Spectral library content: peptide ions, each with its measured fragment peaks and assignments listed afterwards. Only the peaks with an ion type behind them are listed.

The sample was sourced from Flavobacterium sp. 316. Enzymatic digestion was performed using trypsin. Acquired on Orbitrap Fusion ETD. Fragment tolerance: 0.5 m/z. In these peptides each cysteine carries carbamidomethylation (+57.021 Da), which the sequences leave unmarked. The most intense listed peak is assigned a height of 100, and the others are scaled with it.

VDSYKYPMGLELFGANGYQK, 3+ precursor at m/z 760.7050
120.24 36 immonium F
129.17 85 y1-18
136.12 60 immonium Y
147.16 34 y1
187.16 33 a2
215.15 59 b2
257.15 22 y2-18
258.17 33 y2-17
275.18 28 y2
302.25 15 b3
438.30 16 y3
495.27 27 y4
593.34 15 b5
609.34 31 y5
610.38 14 y5 isotope
633.44 13 b11-18^2+
680.33 26 y6
737.40 100 y7
738.43 47 y7 isotope
756.36 35 b6
884.41 74 y8
885.39 44 y8 isotope
997.53 20 y9
1041.46 27 b9
1042.44 19 b9 isotope
1126.62 16 y10
1154.55 13 b10
1283.61 23 b11
Chance of being right: 99%